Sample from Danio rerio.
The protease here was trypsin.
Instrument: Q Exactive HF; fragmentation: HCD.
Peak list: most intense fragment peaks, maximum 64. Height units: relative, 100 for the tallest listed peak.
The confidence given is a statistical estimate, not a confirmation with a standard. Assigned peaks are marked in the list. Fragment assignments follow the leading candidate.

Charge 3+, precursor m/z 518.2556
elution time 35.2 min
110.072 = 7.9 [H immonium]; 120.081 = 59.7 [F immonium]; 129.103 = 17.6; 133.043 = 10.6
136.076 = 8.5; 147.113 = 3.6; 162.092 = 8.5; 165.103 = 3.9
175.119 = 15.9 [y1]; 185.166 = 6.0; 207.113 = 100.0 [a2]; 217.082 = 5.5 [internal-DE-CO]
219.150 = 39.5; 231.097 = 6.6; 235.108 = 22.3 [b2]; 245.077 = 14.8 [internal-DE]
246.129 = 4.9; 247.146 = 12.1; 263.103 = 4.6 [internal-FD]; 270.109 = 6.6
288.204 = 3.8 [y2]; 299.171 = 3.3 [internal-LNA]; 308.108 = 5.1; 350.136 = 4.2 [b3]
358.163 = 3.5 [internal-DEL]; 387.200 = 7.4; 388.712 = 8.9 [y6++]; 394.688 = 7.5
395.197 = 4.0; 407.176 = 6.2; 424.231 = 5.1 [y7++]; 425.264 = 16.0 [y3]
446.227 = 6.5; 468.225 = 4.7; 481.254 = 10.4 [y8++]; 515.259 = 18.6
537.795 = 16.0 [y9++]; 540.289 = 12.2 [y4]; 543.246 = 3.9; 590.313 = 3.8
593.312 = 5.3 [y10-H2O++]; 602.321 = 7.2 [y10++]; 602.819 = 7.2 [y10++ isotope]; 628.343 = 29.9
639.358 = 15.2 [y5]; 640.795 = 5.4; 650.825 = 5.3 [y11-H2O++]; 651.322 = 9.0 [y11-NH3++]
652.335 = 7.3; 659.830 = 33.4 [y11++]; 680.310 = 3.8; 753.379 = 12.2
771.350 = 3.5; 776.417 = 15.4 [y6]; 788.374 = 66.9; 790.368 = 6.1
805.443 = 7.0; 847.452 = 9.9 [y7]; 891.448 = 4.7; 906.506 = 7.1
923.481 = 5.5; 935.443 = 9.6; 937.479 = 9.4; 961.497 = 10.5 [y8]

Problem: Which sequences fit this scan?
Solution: {"SFDELNAHVDHIR": "secure"}

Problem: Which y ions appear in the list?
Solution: y1, y2, y3, y4, y5, y6, y7, y8, y9, y10 and y11.

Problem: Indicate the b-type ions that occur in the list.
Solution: b2 and b3.

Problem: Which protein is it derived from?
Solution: glucuronosyltransferase (ugt1ab, F1R1P2), residues 93 to 105.

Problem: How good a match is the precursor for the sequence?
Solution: Calc. m/z 518.2549, error +1.3 ppm.